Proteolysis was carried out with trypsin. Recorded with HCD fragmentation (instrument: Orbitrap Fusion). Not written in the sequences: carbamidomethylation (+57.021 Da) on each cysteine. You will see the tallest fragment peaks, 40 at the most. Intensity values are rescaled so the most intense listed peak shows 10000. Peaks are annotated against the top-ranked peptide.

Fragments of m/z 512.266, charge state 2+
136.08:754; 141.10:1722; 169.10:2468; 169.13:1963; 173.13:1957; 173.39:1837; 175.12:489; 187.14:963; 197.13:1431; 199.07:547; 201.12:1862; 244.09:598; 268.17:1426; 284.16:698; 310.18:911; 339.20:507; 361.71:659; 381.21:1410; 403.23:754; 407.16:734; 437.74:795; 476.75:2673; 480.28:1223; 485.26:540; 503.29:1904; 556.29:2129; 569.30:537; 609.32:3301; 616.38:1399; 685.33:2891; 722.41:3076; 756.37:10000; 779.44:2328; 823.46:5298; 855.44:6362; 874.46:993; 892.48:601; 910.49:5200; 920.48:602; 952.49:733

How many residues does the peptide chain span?
Number of residues: 9.

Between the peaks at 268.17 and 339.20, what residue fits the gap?
The difference is 71.03, which corresponds to alanine (A), residue mass 71.04.

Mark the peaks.
immonium Y 136.08 | a2 141.10 | b2 169.10 | int PV-28 169.13 | y1 175.12 | int PV 197.13 | b3 268.17 | b4 339.20 | y8(2+) 476.75 | y3 485.26 | y4 556.29 | y5 685.33 | y6 756.37 | y7 855.44 | y8 952.49

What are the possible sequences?
APVAEAFYR 99%
Probably mixed in: LSTLEVAYK (2+), giving b2 201.12 | y2 310.18 | y3 381.21 | y4 480.28 | y5 609.32 | y6 722.41 | y7 823.46 | y8 910.49